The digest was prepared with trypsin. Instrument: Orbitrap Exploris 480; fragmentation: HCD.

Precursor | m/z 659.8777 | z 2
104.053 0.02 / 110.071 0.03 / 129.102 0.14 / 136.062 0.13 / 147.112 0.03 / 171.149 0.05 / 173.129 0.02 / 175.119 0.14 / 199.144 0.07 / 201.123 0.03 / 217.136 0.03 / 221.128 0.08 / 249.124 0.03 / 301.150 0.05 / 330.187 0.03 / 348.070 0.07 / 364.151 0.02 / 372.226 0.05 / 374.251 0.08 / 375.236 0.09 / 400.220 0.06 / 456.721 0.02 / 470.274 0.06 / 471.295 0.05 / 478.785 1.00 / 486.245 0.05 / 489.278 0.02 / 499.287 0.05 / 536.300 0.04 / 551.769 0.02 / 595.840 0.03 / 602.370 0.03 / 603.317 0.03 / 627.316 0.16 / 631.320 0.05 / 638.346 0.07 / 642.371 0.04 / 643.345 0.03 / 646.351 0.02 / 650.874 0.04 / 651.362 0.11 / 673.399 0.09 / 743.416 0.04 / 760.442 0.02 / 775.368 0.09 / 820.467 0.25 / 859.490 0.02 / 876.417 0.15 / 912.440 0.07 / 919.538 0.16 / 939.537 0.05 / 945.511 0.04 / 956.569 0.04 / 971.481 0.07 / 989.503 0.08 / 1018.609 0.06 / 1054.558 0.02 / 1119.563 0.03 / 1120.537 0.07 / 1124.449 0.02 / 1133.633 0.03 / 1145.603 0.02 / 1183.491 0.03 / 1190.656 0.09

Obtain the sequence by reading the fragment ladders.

Precursor record: m/z 659.8777 | charge 2+ | neutral mass 1317.741 Da.

Beginning at water plus a proton (19.018), read the y ions from the C-terminus:
y1 175.119: +156.101 = R
y3 374.251: +199.132 = a gap consistent with A + K
y4 489.278: +115.027 = D
y5 602.370: +113.092 = L/I
y6 673.399: +71.029 = A
y7 820.467: +147.068 = F
y8 919.538: +99.071 = V
y9 1018.609: +99.071 = V
y10 1133.633: +115.024 = D
y11 1190.656: +57.023 = G
Interval from the last y ion to the full peptide (MH+): 128.09 = K

Series: b; read from: N-terminus; start: a proton (1.007):
b? 301.150: +300.143 = a gap (residues unknown)
b? 400.220: +99.070 = V
b? 499.287: +99.067 = V
b? 646.351: +147.064 = F
b? 945.511: +299.160 = a gap consistent with L/I + W
(MH+ - H2O) less the final b ion: 355.23 = a gap (residues unknown)

The steps fix KGDVVFALD<199.132>R, where a mass stands for residues that they leave open. Mass does not tell L from I, so L stands for either.

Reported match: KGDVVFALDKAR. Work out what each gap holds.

- KA: calculated 199.132, observed 199.132
Whole peptide: calculated 1317.740 Da, measured 1317.741.

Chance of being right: 99%
Peak labels: y1 = 175.12 | b3 = 301.15 | a4 = 372.23 | y3 = 374.25 | b4 = 400.22 | a5 = 471.30 | y4 = 489.28 | b5 = 499.29 | y5 = 602.37 | b6 = 646.35 | parent-H2O^2 = 650.87 | parent-NH3^2 = 651.36 | y6 = 673.40 | y7 = 820.47 | y8 = 919.54 | b9 = 945.51 | y9 = 1018.61 | y10 = 1133.63 | y11 = 1190.66
Probable co-eluting peptide: VVMLTGDNAATAR, 2+, precursor 659.84. Ions: b2 = 199.14 | b3 = 330.19 | y8 = 775.37 | y9 = 876.42 | y10 = 989.50 | y11 = 1120.54